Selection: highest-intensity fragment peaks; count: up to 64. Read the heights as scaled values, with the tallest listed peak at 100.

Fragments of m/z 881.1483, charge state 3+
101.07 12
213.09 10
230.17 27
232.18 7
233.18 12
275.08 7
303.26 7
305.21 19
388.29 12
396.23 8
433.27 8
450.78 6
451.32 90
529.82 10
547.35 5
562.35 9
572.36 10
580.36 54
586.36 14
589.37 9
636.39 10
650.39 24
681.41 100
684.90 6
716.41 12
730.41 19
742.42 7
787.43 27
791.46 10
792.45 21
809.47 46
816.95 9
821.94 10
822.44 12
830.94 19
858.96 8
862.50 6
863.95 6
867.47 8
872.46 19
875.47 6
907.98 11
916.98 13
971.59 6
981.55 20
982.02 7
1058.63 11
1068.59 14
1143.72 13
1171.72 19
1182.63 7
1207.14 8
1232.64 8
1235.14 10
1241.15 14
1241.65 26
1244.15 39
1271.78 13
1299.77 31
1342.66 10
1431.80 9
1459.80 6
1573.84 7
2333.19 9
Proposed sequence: (+304.21)-QRPLTASLQC(+57.02)NSTAQTEK(+304.21)
Match confidence: 99%
Next best: -
Formula: C98[13C]14H191N29[15N]4O37S | Calculated monoisotopic mass: 2640.4150 Da | Intensity explained: 73% | Backbone bonds with an ion: 14 of 17 | From protein: CGG triplet repeat-binding protein 1 (CGGBP1, Q9UFW8) | Residues: 83-100 | Taxon: Homo sapiens | Neutral mass: 2640.423 Da
Annotation:
101.07 12 imm Q
213.09 10 ?
230.17 27 ?
232.18 7 ?
233.18 12 ?
275.08 7 internal C(+57.02)N
303.26 7 ?
305.21 19 intact tag
388.29 12 ?
396.23 8 y4-H2O++
433.27 8 b1
450.78 6 b5++
451.32 90 y1
529.82 10 b7++
547.35 5 ?
562.35 9 y2-H2O
572.36 10 ?
580.36 54 y2
586.36 14 b8++
589.37 9 b2
636.39 10 ?
650.39 24 b9++
681.41 100 y3
684.90 6 ?
716.41 12 ?
730.41 19 b10++
742.42 7 ?
787.43 27 b11++
791.46 10 y4-H2O
792.45 21 y4-NH3
809.47 46 y4
816.95 9 ?
821.94 10 b12-H2O++
822.44 12 b12-NH3++
830.94 19 b12++
858.96 8 ?
862.50 6 y5-H2O
863.95 6 ?
867.47 8 ?
872.46 19 b13-H2O++
875.47 6 prec-NH3+++
907.98 11 b14-H2O++
916.98 13 b14++
971.59 6 b6
981.55 20 y6
982.02 7 ?
1058.63 11 b7
1068.59 14 y7
1143.72 13 a8
1171.72 19 b8
1182.63 7 y8
1207.14 8 ?
1232.64 8 ?
1235.14 10 ?
1241.15 14 ?
1241.65 26 ?
1244.15 39 ?
1271.78 13 a9
1299.77 31 b9
1342.66 10 y9
1431.80 9 a10
1459.80 6 b10
1573.84 7 b11
2333.19 9 ?

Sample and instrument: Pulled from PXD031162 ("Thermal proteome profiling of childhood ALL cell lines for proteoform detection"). The origin of the sample is Homo sapiens. Thermal proteome profiling of 20 childhood B cell precursor acute lymphoblastic leukemia cell lines was used to detect functional proteoform groups from peptide melting curves and to link proteoform thermal stability to drug sensitivity. Each TMTpro 16-plex set combines eight heating temperatures (41–63 °C) of two cell lines and was deeply fractionated by HiRIEF before LC-MS/MS. Proteins were cut into peptides with trypsin. Which instrument and fragmentation? Q Exactive HF and HCD.